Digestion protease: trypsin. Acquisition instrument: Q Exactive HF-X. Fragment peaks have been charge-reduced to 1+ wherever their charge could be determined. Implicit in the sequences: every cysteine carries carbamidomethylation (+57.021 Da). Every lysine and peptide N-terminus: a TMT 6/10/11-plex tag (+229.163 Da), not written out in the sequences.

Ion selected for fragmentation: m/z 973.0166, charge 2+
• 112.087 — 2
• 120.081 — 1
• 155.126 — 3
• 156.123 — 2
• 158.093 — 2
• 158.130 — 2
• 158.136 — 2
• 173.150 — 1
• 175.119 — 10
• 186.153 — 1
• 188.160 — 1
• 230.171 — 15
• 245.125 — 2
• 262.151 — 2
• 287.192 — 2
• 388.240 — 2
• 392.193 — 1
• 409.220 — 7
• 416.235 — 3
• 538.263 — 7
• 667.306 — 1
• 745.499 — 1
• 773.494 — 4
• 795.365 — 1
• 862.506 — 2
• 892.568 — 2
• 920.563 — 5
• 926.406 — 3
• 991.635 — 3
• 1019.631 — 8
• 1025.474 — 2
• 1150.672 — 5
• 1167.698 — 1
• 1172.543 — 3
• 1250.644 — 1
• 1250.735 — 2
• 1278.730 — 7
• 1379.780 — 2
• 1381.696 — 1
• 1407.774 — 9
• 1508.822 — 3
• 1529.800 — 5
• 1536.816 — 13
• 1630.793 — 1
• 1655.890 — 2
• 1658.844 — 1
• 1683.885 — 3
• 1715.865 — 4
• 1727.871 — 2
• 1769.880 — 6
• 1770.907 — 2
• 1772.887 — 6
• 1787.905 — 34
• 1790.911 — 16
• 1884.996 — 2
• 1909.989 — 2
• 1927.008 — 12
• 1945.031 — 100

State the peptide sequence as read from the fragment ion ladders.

The precursor sits at m/z 973.0166 with charge 2+, so the neutral mass is 1944.019 Da.

y series, C-terminal end first, starting from the mass of water plus a proton (19.018):
y1 175.119: +156.101 = R
y2 262.151: +87.032 = S
y3 409.220: +147.069 = F
y4 538.263: +129.043 = E
y5 667.306: +129.043 = E
y6 795.365: +128.059 = Q
y7 926.406: +131.041 = M
y8 1025.474: +99.068 = V
y9 1172.543: +147.069 = F
y10 1529.800: +357.257 = K(+229.16)
y11 1658.844: +129.044 = E
Beyond the last y ion, up to the whole peptide (MH+): 286.18 = G with the terminal +229.16

Start at 1.007 (a proton) and follow the b series from the N-terminus:
b1 287.192: +286.185 = G with the terminal +229.16
b2 416.235: +129.043 = E
b3 773.494: +357.259 = K(+229.16)
b4 920.563: +147.069 = F
b5 1019.631: +99.068 = V
b6 1150.672: +131.041 = M
b7 1278.730: +128.058 = Q
b8 1407.774: +129.044 = E
b9 1536.816: +129.042 = E
b10 1683.885: +147.069 = F
b11 1770.907: +87.022 = S
From the final b ion to the full peptide (MH+, water subtracted): 156.11 = R

The sequence assigned to this spectrum is GEKFVMQEEFSR, and its computed mass is 1944.018 Da.

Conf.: 0.99
Fragment annotation: imm. R-NH3 (112.087) | imm. F (120.081) | y1-NH3 (158.093) | y1 (175.119) | intact tag (230.171) | y2-NH3 (245.125) | y2 (262.151) | b1 (287.192) | a2 (388.240) | y3-NH3 (392.193) | y3 (409.220) | b2 (416.235) | y4 (538.263) | y5 (667.306) | a3 (745.499) | b3 (773.494) | y6 (795.365) | a4 (892.568) | b4 (920.563) | y7 (926.406) | a5 (991.635) | b5 (1019.631) | y8 (1025.474) | b6 (1150.672) | y9 (1172.543) | a7 (1250.735) | b7 (1278.730) | a8 (1379.780) | b8 (1407.774) | a9 (1508.822) | y10 (1529.800) | b9 (1536.816) | a10 (1655.890) | y11 (1658.844) | b10 (1683.885) | b11 (1770.907) | prec (1945.031)